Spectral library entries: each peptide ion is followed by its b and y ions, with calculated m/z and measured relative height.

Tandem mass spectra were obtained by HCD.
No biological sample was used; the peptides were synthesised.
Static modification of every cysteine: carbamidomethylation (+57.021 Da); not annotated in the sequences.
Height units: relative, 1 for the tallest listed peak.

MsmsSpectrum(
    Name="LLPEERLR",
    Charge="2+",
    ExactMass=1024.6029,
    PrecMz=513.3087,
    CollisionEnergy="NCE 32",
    mz_array=np.array([175.12, 227.18, 287.18, 400.22, 444.30, 456.77, 573.35, 799.44]),
    intensity_array=np.array([0.07, 0.07, 0.11, 1.00, 0.04, 0.13, 0.02, 0.28]),
    ann=["y1+", "b2+", "y4++", "y6++", "y3+", "y7++", "y4+", "y6+"]
)

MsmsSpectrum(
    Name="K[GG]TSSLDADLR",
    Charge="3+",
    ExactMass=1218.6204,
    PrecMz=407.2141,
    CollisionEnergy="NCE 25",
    mz_array=np.array([175.12, 237.64, 288.20, 295.15, 344.19, 373.69, 395.21, 403.23, 431.22, 474.27, 518.26, 589.29, 631.34, 702.38, 746.37, 789.41]),
    intensity_array=np.array([0.09, 0.07, 0.62, 0.06, 0.05, 0.03, 0.02, 0.39, 0.07, 0.55, 0.55, 1.00, 0.19, 0.07, 0.12, 0.03]),
    ann=["y1+", "y4++", "y2+", "y5++", "b2+", "b6++", "y7++", "y3+", "b3+", "y4+", "b4+", "y5+", "b5+", "y6+", "b6+", "y7+"]
)

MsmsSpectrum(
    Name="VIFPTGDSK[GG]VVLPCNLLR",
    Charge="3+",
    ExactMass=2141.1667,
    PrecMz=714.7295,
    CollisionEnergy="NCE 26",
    mz_array=np.array([175.12, 213.16, 360.23, 386.71, 443.25, 492.79, 515.33, 530.28, 579.81, 615.35, 629.35, 675.36, 685.89, 706.91, 730.38, 772.41, 792.93, 843.45, 885.50, 891.98, 965.51, 984.57, 1022.06, 1059.55, 1083.63, 1158.62, 1257.68, 1370.77]),
    intensity_array=np.array([0.02, 0.48, 0.12, 0.26, 0.09, 0.01, 0.01, 0.03, 0.14, 0.03, 0.04, 0.03, 0.02, 0.01, 0.02, 0.92, 0.04, 0.05, 0.25, 1.00, 0.68, 0.15, 0.02, 0.02, 0.05, 0.10, 0.03, 0.02]),
    ann=["y1+", "b2+", "b3+", "y6++", "y7++", "y8++", "y4+", "b9++", "b10++", "b6+", "b11++", "y5+", "b12++", "y11++", "b7+", "y6+", "y13++", "y14++", "y7+", "y15++", "y16++", "y8+", "y17++", "b9+", "y9+", "b10+", "b11+", "b12+"]
)

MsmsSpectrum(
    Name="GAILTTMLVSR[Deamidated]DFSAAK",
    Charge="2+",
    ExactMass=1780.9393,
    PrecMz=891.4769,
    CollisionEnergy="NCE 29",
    mz_array=np.array([129.07, 147.11, 218.15, 242.15, 289.19, 355.23, 376.22, 456.28, 523.29, 638.31, 688.37, 795.40, 801.45, 882.43, 900.52, 981.50, 1094.58, 1225.62, 1326.67, 1427.72, 1540.80]),
    intensity_array=np.array([0.02, 0.14, 0.17, 1.00, 0.14, 0.27, 0.25, 0.15, 0.26, 0.50, 0.20, 0.21, 0.20, 0.97, 0.10, 0.83, 0.72, 0.47, 0.48, 0.47, 0.04]),
    ann=["b2+", "y1+", "y2+", "b3+", "y3+", "b4+", "y4+", "b5+", "y5+", "y6+", "b7+", "y7+", "b8+", "y8+", "b9+", "y9+", "y10+", "y11+", "y12+", "y13+", "y14+"]
)

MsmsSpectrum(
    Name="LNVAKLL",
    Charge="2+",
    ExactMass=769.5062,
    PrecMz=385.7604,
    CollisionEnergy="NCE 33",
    mz_array=np.array([132.10, 228.13, 245.19, 327.20, 373.28, 398.24, 444.32, 526.33, 543.39, 639.42, 657.43]),
    intensity_array=np.array([0.29, 1.00, 0.18, 0.12, 0.63, 0.06, 0.66, 0.41, 0.24, 0.11, 0.24]),
    ann=["y1+", "b2+", "y2+", "b3+", "y3+", "b4+", "y4+", "b5+", "y5+", "b6+", "y6+"]
)

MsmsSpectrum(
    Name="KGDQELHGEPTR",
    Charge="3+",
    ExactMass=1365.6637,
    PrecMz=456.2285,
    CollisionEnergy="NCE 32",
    mz_array=np.array([175.12, 186.12, 187.11, 276.17, 301.15, 348.67, 373.22, 404.70, 405.22, 429.21, 433.21, 469.74, 497.73, 502.26, 533.77, 558.25, 559.28, 591.28, 596.78, 619.79, 671.34, 696.34, 809.43, 938.47]),
    intensity_array=np.array([0.13, 0.02, 0.01, 0.01, 0.04, 0.45, 0.44, 0.08, 0.15, 0.03, 0.05, 0.03, 0.06, 0.09, 0.07, 0.10, 1.00, 0.09, 0.01, 0.61, 0.16, 0.41, 0.10, 0.05]),
    ann=["y1+", "b2+", "y3++", "y2+", "b3+", "y6++", "y3+", "b7++", "y7++", "b4+", "b8++", "y8++", "b9++", "y4+", "y9++", "b5+", "y5+", "y10++", "b11++", "y11++", "b6+", "y6+", "y7+", "y8+"]
)

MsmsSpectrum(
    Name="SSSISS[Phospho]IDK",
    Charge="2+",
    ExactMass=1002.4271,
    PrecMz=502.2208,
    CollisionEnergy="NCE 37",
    mz_array=np.array([147.11, 175.07, 262.10, 262.14, 375.22, 542.22, 629.25, 742.34, 829.37]),
    intensity_array=np.array([1.00, 0.93, 0.06, 0.96, 0.28, 0.06, 0.28, 0.14, 0.18]),
    ann=["y1+", "b2+", "b3+", "y2+", "y3+", "y4+", "y5+", "y6+", "y7+"]
)

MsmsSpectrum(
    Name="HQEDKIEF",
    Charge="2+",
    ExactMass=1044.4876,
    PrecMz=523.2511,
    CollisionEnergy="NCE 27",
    mz_array=np.array([166.09, 266.12, 295.13, 319.65, 376.19, 395.17, 408.21, 440.71, 454.72, 510.19, 536.31, 638.29, 651.33, 751.37, 780.38, 880.42, 908.44]),
    intensity_array=np.array([0.19, 0.31, 0.17, 0.02, 0.15, 0.06, 0.04, 1.00, 0.05, 0.23, 0.05, 0.41, 0.05, 0.40, 0.24, 0.10, 0.26]),
    ann=["y1+", "b2+", "y2+", "b5++", "b6++", "b3+", "y3+", "b7++", "y7++", "b4+", "y4+", "b5+", "y5+", "b6+", "y6+", "b7+", "y7+"]
)

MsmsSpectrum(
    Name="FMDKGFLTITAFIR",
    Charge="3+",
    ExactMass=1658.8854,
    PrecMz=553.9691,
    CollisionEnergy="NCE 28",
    mz_array=np.array([175.12, 279.12, 288.20, 304.18, 360.72, 394.14, 420.21, 435.27, 470.73, 506.31, 527.28, 579.26, 607.36, 691.40, 720.44, 726.33, 756.92, 821.49, 839.41, 940.46, 1053.54]),
    intensity_array=np.array([0.04, 0.03, 0.03, 0.06, 0.03, 0.01, 0.02, 0.26, 0.06, 0.37, 0.02, 0.01, 1.00, 0.08, 0.23, 0.08, 0.04, 0.12, 0.13, 0.25, 0.04]),
    ann=["y1+", "b2+", "y2+", "y5++", "y6++", "b3+", "b7++", "y3+", "b8++", "y4+", "b9++", "b5+", "y5+", "y12++", "y6+", "b6+", "y13++", "y7+", "b7+", "b8+", "b9+"]
)

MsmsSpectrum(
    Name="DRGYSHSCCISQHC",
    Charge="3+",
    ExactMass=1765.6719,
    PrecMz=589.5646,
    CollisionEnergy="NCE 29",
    mz_array=np.array([179.05, 272.14, 316.11, 358.66, 402.18, 444.17, 482.19, 492.22, 526.19, 531.20, 562.21, 579.25, 594.72, 618.75, 638.24, 644.28, 662.26, 716.31, 726.29, 748.28, 794.82, 803.34, 804.31, 963.37, 964.34, 1051.38, 1451.58]),
    intensity_array=np.array([1.00, 0.05, 0.84, 0.60, 0.51, 0.05, 0.31, 0.10, 0.14, 0.57, 0.67, 0.47, 0.08, 0.46, 0.04, 0.29, 0.33, 0.43, 0.66, 0.07, 0.22, 0.08, 0.33, 0.03, 0.25, 0.27, 0.06]),
    ann=["y1+", "b2+", "y2+", "b6++", "b7++", "y3+", "b8++", "b4+", "y8++", "y4+", "b9++", "b5+", "y9++", "b10++", "y10++", "y5+", "b11++", "b6+", "b12++", "y12++", "b13++", "b7+", "y6+", "b8+", "y7+", "y8+", "b12+"]
)

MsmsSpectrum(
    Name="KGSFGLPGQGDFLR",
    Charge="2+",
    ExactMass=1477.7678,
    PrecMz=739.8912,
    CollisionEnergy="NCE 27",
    mz_array=np.array([175.12, 186.12, 273.16, 288.20, 420.22, 435.27, 445.23, 477.25, 590.33, 607.32, 675.84, 735.38, 792.40, 889.45, 1002.54, 1044.51, 1059.56, 1206.63, 1293.66, 1304.66, 1350.68]),
    intensity_array=np.array([0.09, 0.05, 0.03, 0.01, 0.05, 0.19, 0.04, 0.03, 0.46, 0.04, 0.01, 0.01, 0.04, 1.00, 0.06, 0.10, 0.14, 0.05, 0.06, 0.03, 0.13]),
    ann=["y1+", "b2+", "b3+", "y2+", "b4+", "y3+", "y8++", "b5+", "b6+", "y5+", "y13++", "y6+", "y7+", "y8+", "y9+", "b11+", "y10+", "y11+", "y12+", "b13+", "y13+"]
)

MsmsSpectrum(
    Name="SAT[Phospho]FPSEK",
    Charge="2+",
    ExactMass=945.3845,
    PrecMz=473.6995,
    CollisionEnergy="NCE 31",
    mz_array=np.array([147.11, 159.08, 230.62, 276.16, 304.16, 340.09, 363.19, 460.24, 607.31, 788.32]),
    intensity_array=np.array([0.17, 0.24, 0.03, 0.10, 0.05, 0.07, 0.17, 1.00, 0.29, 0.02]),
    ann=["y1+", "b2+", "y4++", "y2+", "y5++", "b3+", "y3+", "y4+", "y5+", "y6+"]
)

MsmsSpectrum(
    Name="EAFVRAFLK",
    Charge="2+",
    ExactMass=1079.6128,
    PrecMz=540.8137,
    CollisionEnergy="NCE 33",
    mz_array=np.array([147.11, 201.09, 260.20, 337.68, 348.16, 367.24, 407.27, 411.22, 440.77, 476.29, 478.30, 603.32, 634.40, 674.36, 733.47, 821.43, 880.54, 934.51, 951.58]),
    intensity_array=np.array([1.00, 0.35, 0.37, 0.03, 0.11, 0.03, 0.06, 0.02, 0.37, 0.42, 0.11, 0.12, 0.31, 0.25, 0.47, 0.95, 0.93, 0.90, 0.28]),
    ann=["y1+", "b2+", "y2+", "b6++", "b3+", "y6++", "y3+", "b7++", "y7++", "y8++", "y4+", "b5+", "y5+", "b6+", "y6+", "b7+", "y7+", "b8+", "y8+"]
)

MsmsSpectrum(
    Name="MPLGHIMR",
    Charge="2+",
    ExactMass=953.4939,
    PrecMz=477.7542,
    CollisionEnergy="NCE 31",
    mz_array=np.array([175.12, 229.10, 278.65, 306.16, 307.17, 342.18, 363.71, 399.21, 412.23, 419.24, 536.26, 556.30, 613.32, 649.35, 726.41, 823.46]),
    intensity_array=np.array([0.08, 0.07, 0.07, 0.06, 0.10, 0.13, 0.13, 0.02, 1.00, 0.10, 0.01, 0.12, 0.71, 0.02, 0.55, 0.54]),
    ann=["y1+", "b2+", "y4++", "y2+", "y5++", "b3+", "y6++", "b4+", "y7++", "y3+", "b5+", "y4+", "y5+", "b6+", "y6+", "y7+"]
)